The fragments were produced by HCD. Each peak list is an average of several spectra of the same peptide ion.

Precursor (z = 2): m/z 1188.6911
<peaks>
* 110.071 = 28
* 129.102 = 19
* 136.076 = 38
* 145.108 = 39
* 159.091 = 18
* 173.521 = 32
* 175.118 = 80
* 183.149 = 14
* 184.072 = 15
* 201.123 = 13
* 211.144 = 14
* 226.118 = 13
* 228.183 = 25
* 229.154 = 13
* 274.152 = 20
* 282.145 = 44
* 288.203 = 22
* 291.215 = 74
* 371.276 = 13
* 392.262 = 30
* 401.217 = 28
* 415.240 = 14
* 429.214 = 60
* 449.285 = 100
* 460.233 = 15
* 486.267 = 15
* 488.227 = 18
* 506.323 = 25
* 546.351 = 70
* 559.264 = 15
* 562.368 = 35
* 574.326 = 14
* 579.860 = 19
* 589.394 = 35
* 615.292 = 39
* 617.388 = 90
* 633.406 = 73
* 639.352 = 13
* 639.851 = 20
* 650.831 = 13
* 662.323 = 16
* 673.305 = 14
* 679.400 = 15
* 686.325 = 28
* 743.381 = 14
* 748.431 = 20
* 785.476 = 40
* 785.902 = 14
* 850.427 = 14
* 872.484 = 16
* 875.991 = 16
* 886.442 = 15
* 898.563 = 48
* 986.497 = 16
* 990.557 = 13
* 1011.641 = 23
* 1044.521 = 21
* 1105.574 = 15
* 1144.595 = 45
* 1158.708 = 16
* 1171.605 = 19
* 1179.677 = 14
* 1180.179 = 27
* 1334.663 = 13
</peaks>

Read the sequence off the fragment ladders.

Precursor m/z = 1188.6911, charge = 2+, neutral mass = 2375.368 Da.

y ladder from the C-terminus, baseline water + proton = 19.018:
y1 291.215: +272.197 = K(+144.10)
y2 392.262: +101.047 = T
y3 449.285: +57.023 = G
y4 562.368: +113.083 = L/I
y5 633.406: +71.038 = A
y6 748.431: +115.025 = D
y8 990.557: +242.126 = a gap (could be E + L/I, in either order)
y9 1105.574: +115.017 = D
From the last y ion to the whole peptide (MH+): 1270.80 = an open gap

b ions, from the N-terminus, starting at a proton (1.007):
b1 274.152: +273.145 = E with the terminal +144.10
b2 546.351: +272.199 = K(+144.10)
b3 617.388: +71.037 = A
b5 785.476: +168.088 = a gap (could be A + P, in either order)
b6 898.563: +113.087 = L/I
b7 1011.641: +113.078 = L/I
b8 1158.708: +147.067 = F

The complement of y 1105.574 lies 113.10 from b 1158.708: L/I

From these steps alone: (+144.10)-EK(+144.10)A[168.088]LLFLD[242.126]DALGTK(+144.10). Mass does not tell L from I, so L stands for either.

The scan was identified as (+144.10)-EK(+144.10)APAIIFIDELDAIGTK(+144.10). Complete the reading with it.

- PA: calculated 168.090, observed 168.088
- EL: calculated 242.127, observed 242.126
Its calculated mass is 2375.368 Da, and the precursor gives 2375.368.

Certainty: 99%
Peak annotations: 449.285 -> y3 | 617.388 -> b3 | 291.215 -> y1 | 633.406 -> y5 | 546.351 -> b2 | 898.563 -> b6 | 785.476 -> b5 | 145.108 -> intact tag | 589.394 -> a3 | 562.368 -> y4 | 392.262 -> y2 | 1180.179 -> precursor-NH3(2+) | 1011.641 -> b7 | 274.152 -> b1 | 748.431 -> y6 | 872.484 -> b13(2+) | 1158.708 -> b8 | 1105.574 -> y9 | 1179.677 -> precursor-H2O(2+) | 990.557 -> y8